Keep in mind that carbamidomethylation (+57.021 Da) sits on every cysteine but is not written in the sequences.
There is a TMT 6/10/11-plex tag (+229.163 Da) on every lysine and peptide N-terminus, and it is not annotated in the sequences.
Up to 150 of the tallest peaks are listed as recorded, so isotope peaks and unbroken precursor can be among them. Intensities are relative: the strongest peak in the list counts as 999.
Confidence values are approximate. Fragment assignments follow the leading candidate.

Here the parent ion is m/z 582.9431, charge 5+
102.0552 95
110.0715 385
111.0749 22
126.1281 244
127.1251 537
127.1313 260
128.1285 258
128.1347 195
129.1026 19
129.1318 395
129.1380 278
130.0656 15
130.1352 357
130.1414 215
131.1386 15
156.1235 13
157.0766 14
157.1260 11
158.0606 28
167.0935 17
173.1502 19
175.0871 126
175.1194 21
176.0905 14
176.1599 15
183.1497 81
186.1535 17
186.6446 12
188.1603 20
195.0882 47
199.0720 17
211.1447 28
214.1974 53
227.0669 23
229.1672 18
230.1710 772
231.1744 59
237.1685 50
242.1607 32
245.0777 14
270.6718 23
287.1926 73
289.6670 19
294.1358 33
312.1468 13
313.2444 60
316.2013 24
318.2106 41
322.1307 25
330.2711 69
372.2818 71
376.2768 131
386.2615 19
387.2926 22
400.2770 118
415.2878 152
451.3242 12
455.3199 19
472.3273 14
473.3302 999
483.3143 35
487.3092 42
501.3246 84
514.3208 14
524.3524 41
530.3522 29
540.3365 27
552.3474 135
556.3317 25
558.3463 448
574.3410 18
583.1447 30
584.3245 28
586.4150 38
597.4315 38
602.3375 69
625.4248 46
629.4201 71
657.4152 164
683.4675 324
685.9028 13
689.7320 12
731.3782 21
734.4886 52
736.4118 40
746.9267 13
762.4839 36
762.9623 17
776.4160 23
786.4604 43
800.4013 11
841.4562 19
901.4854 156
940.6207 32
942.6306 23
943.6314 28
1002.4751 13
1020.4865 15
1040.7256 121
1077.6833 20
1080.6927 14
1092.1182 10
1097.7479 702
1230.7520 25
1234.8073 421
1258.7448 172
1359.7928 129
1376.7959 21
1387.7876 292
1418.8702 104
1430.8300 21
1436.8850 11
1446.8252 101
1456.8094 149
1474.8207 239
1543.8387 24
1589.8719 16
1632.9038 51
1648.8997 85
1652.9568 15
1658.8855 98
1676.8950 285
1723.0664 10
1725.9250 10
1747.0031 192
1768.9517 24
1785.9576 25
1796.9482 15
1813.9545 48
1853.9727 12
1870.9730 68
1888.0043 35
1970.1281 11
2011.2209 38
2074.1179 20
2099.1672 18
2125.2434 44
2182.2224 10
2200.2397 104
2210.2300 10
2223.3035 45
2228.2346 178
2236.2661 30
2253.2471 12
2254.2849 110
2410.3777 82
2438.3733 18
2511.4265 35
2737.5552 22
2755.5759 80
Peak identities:
- 102.0552: imm. E
- 110.0715: imm. H
- 111.0749: imm. H iso1
- 126.1281: tag reporter
- 127.1251: tag reporter
- 127.1313: tag reporter
- 128.1285: tag reporter
- 128.1347: tag reporter
- 129.1318: tag reporter
- 129.1380: tag reporter
- 130.1352: tag reporter
- 130.1414: tag reporter
- 131.1386: tag reporter
- 167.0935: internal HG-CO
- 183.1497: internal PL-CO
- 195.0882: internal HG
- 211.1447: internal PL
- 227.0669: internal ED-H2O
- 230.1710: cleaved tag
- 231.1744: cleaved tag iso1
- 237.1685: y2^2
- 245.0777: internal ED
- 287.1926: b1
- 372.2818: a2
- 376.2768: y1
- 387.2926: internal GK-CO
- 400.2770: b2
- 415.2878: internal GK
- 455.3199: y2-H2O
- 473.3302: y2
- 483.3143: b3-H2O
- 487.3092: internal KE
- 501.3246: b3
- 530.3522: a4
- 540.3365: b4-H2O
- 552.3474: internal HGK
- 556.3317: internal KES-H2O
- 558.3463: b4
- 574.3410: internal KES
- 584.3245: internal EDK-H2O
- 586.4150: y3
- 602.3375: internal EDK
- 625.4248: internal GKPL
- 629.4201: a5
- 657.4152: b5
- 683.4675: y4
- 731.3782: internal EDKE
- 776.4160: internal KESW[Oxidation]
- 786.4604: b6
- 901.4854: b7
- 1040.7256: y5
- 1097.7479: y6
- 1230.7520: a8
- 1234.8073: y7
- 1258.7448: b8
- 1359.7928: a9
- 1387.7876: b9
- 1436.8850: y8
- 1446.8252: a10
- 1456.8094: b10-H2O
- 1474.8207: b10
- 1648.8997: a11
- 1652.9568: y10
- 1658.8855: b11-H2O
- 1676.8950: b11
- 1785.9576: a12
- 1813.9545: b12
- 1870.9730: b13
- 2125.2434: y12
- 2200.2397: a14
- 2210.2300: b14-H2O
- 2228.2346: b14
- 2236.2661: y13-H2O
- 2254.2849: y13
- 2410.3777: y15
- 2438.3733: b16
- 2511.4265: y16
Likeliest peptide: GITGVEDKESW[Oxidation]HGKPLPK
Probability correct: 90%
Precursor mass error: +0.2 ppm; Intensity explained: 84%; Backbone bonds with an ion: 17 of 17; Precursor neutral mass: 2909.679 Da; Residues whose order the peaks leave open: none

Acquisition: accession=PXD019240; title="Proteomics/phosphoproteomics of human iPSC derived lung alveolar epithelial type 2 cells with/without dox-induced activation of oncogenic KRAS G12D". This one is from Homo sapiens. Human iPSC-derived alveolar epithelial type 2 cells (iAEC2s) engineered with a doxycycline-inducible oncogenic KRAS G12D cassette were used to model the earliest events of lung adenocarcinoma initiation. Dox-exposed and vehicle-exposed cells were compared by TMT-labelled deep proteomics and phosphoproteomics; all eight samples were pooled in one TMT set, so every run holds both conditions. The sample: strain: iPSC line with NKX2-1 GFP and SFTPC tdTomato reporters; material: iPSC-derived alveolar epithelial type 2 cells; genotype: doxycycline-inducible KRAS G12D in AAVS1; extract: whole proteome; tmt mix: doxycycline vs vehicle. Digestion protease: trypsin. Spectra were acquired on Q Exactive HF-X. Charge deconvolution was applied to those fragments whose charge was readable.